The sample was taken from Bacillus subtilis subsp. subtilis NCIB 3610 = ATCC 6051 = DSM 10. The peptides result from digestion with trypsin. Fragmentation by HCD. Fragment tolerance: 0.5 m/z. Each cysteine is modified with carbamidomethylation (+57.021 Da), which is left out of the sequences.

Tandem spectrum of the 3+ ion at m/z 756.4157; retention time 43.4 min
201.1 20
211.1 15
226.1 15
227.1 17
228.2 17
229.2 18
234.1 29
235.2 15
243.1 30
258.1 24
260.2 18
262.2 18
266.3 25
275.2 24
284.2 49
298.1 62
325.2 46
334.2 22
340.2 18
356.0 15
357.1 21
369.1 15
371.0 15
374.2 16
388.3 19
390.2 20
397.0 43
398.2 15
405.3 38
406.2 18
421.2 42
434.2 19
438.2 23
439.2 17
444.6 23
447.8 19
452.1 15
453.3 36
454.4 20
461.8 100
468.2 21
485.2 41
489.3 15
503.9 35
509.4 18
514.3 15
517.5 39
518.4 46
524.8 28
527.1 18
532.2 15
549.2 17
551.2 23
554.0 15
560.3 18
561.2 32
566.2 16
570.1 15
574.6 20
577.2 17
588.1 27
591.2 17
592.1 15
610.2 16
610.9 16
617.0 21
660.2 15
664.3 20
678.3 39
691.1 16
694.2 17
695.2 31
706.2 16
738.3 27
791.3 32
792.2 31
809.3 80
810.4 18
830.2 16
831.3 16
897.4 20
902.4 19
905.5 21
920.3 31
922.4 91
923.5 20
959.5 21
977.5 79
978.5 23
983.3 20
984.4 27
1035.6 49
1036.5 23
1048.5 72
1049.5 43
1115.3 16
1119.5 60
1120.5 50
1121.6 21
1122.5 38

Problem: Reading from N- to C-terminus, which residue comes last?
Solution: Residue: lysine (K).

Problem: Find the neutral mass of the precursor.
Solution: It is 2266.225 Da, since (m/z − 1.00728) × 3 gives that value.

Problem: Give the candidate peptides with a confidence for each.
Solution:
  KNNQPINILLAAGELEQHHK: 0.99

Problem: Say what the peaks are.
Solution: b2-NH3 = 226.1; b2 = 243.1; y2 = 284.2; b3 = 357.1; b7++ = 405.3; y3 = 421.2; b8++ = 461.8; b4-NH3 = 468.2; b4 = 485.2; b9++ = 518.4; y4-NH3 = 532.2; y4 = 549.2; y10++ = 560.3; y11++ = 617.0; y5 = 678.3; b6 = 695.2; y6 = 791.3; b7 = 809.3; b7 iso1 = 810.4; y7-H2O = 902.4; b8-NH3 = 905.5; y7 = 920.3; b8 = 922.4; b8 iso1 = 923.5; y8 = 977.5; y8 iso1 = 978.5; b9 = 1035.6; b9 iso1 = 1036.5; y9 = 1048.5; y9 iso1 = 1049.5; y10 = 1119.5; y10 iso1 = 1120.5

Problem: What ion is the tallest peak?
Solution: Peak m/z 461.8 -> b8++: the first 8 residues (KNNQPINI), charge 2+.